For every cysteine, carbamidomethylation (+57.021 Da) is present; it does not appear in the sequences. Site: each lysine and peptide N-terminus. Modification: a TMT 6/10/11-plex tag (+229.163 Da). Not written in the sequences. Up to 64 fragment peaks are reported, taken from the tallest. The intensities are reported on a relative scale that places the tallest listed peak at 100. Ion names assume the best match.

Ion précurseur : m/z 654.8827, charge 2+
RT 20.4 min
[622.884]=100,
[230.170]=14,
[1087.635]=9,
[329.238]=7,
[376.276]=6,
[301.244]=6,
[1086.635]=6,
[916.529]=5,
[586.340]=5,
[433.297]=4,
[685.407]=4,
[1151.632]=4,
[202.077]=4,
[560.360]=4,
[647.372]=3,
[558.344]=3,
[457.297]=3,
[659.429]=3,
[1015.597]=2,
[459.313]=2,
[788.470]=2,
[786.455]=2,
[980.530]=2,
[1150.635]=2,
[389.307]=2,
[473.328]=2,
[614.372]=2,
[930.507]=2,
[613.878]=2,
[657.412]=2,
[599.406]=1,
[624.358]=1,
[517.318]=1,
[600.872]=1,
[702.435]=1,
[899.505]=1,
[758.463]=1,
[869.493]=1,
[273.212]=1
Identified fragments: 376.276 = y1 +K, 624.358 = y3 +TM(ox), 980.530 = y6 +QEV, 329.238 = b1 +V, 457.297 = b2 +Q, 586.340 = b3 +E, 685.407 = b4 +V, 786.455 = b5 +T, 459.313 = y2-CH4SO, 560.360 = y3-CH4SO, 659.429 = y4-CH4SO, 788.470 = y5-CH4SO, 916.529 = y6-CH4SO, 869.493 = b6-CH4SO, 301.244 = a1, 558.344 = a3, 657.412 = a4, 758.463 = a5, 622.884 = p-CH4SO++, 230.170 = intact tag
Best candidate: VQEVTM(ox)K
Certainty: confident
Next best: none in contention
PTMs: oxidation on M6
Molecular formula: C51[13C]8H103N11[15N]2O17S
Theoretical neutral mass: 1307.7525 Da
Error: -1.2 ppm
Explained intensity: 78%
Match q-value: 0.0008
Order not shown by the fragments: none

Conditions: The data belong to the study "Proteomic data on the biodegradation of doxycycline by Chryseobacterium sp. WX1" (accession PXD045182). Sample source (organism): Chryseobacterium sp. P567. The peptides come from proteins digested with trypsin. The mass spectrometer used was Orbitrap Exploris 480, with HCD as the fragmentation method.